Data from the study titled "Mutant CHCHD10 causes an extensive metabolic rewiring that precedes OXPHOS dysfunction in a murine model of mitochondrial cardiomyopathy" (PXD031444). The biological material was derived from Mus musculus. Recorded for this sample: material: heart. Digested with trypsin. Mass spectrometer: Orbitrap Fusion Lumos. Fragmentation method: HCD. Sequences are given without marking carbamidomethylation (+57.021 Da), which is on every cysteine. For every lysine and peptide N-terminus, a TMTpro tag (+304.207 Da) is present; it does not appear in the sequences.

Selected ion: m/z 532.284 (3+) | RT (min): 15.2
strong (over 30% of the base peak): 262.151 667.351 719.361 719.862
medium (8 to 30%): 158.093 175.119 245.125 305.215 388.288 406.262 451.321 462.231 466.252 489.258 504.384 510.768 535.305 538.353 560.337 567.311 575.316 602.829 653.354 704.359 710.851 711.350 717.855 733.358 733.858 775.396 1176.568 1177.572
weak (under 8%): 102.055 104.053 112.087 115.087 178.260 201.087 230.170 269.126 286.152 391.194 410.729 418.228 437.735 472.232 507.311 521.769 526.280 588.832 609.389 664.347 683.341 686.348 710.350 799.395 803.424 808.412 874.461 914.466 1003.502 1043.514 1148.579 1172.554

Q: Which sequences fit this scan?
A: TEERAELAESR (prob. 0.99)

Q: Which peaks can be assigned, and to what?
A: 262.151 y2, 667.351 b9(2+), 535.305 b2, 175.119 y1, 406.262 b1, 575.316 y5, 775.396 y7, 466.252 y8(2+), 602.829 b8(2+), 462.231 y4, 158.093 y1-NH3, 510.768 b6(2+), 704.359 y6, 567.311 b7(2+), 305.215 whole tag, 245.125 y2-NH3, 410.729 b4(2+), 664.347 b3, 286.152 int ER, 112.087 imm. R-NH3, 102.055 imm. E, 803.424 b4-NH3, 526.280 parent-H2O(3+), 1003.502 b6-NH3, 1172.554 y10-NH3, 391.194 y3, 874.461 b5-NH3, 521.769 y9-H2O(2+), 437.735 b5-NH3(2+), 507.311 a2, 201.087 int AE, 1043.514 y9-NH3, 914.466 y8-NH3, 686.348 y6-H2O

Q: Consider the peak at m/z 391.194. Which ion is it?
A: At m/z 391.194 the ion is y3, which denotes the last 3 residues (ESR), charge 1+.

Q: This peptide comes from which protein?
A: Tropomyosin 3, related sequence 7 (Tpm3-rs7, D3Z2H9), residues 143 to 153 (other genes whose proteins hold it: 1).